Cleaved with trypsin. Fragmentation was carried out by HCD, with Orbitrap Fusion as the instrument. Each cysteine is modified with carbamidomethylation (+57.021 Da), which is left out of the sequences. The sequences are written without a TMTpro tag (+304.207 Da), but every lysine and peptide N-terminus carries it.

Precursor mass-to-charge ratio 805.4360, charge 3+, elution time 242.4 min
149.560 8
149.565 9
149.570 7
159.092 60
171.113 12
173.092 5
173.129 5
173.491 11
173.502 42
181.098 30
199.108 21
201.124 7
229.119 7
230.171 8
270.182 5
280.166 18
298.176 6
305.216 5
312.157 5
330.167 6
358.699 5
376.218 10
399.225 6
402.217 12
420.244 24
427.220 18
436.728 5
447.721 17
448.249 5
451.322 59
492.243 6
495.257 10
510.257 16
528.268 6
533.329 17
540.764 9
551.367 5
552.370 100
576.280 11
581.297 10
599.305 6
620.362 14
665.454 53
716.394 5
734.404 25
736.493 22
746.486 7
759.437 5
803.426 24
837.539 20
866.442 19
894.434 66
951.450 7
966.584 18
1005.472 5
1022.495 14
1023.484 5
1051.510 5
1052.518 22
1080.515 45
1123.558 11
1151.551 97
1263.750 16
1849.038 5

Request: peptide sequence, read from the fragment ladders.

Converting the precursor at m/z 805.4360 (3+) to neutral mass gives 2413.286 Da.

y ladder, starting at 19.018 for water plus a proton, read from the C-terminus:
y1 451.322: +432.304 = K(+304.21)
y2 552.370: +101.048 = T
y3 665.454: +113.084 = L/I
y4 736.493: +71.039 = A
y5 837.539: +101.046 = T
y6 966.584: +129.045 = E
y ion 1263.750: +297.166 = a gap of unknown composition
End of the y ladder to MH+: 1150.54 = a gap of unknown composition

b series read N-terminus first; origin at a proton (1.007):
b1 420.244: +419.237 = D with the terminal +304.21
b2 533.329: +113.085 = L/I
b3 620.362: +87.033 = S
b4 734.404: +114.042 = N
b5 894.434: +160.030 = C(+57.02)
b6 1080.515: +186.081 = W
b7 1151.551: +71.036 = A

Reading, N- to C-terminus: DLSNCWA[297.166 Da]ETALTK (unresolved stretches are given as masses). L is written for L/I.

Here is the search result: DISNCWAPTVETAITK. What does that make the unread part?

Gap 297.166 -> PTV (297.169)
The whole peptide comes to 2413.281 Da, against 2413.286 measured.

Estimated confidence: 99%
Annotated peaks: 159.092 = Imm-W; 171.113 = internal PT-CO; 173.092 = internal TA; 173.129 = internal IS-CO; 181.098 = internal PT-H2O; 199.108 = internal PT; 201.124 = internal IS; 229.119 = internal VE; 280.166 = internal PTV-H2O; 298.176 = internal PTV; 305.216 = whole tag; 312.157 = internal TVE-H2O; 330.167 = internal TVE; 420.244 = b1; 427.220 = internal PTVE; 451.322 = y1; 528.268 = internal PTVET; 533.329 = b2; 552.370 = y2; 599.305 = internal PTVETA; 620.362 = b3; 665.454 = y3; 716.394 = b4-H2O; 734.404 = b4; 736.493 = y4; 837.539 = y5; 866.442 = a5; 894.434 = b5; 966.584 = y6; 1052.518 = a6; 1080.515 = b6; 1123.558 = a7; 1151.551 = b7; 1263.750 = y9